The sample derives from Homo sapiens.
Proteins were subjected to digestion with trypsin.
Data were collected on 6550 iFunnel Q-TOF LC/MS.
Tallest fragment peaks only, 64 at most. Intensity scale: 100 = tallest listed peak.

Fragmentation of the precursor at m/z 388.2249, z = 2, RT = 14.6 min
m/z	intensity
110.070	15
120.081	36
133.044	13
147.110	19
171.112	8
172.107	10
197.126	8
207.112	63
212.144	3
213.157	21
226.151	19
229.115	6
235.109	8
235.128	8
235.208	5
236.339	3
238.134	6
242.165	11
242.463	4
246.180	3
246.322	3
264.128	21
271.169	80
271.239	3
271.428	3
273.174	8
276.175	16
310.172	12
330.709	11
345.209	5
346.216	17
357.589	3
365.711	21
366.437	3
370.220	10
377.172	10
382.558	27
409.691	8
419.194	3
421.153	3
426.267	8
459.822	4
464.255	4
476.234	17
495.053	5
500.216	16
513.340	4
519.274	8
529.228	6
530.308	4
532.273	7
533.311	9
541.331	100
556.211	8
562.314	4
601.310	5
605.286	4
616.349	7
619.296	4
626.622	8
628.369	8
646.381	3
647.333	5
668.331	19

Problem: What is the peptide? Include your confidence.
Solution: {"FSPVTPK": "very likely, 85%"}

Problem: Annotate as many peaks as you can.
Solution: 120.081 is imm. F, 147.110 is y1, 197.126 is internal PV, 207.112 is a2, 235.109 is b2, 271.169 is y5++, 345.209 is y3, 426.267 is y4-H2O, 532.273 is b5, 541.331 is y5, 628.369 is y6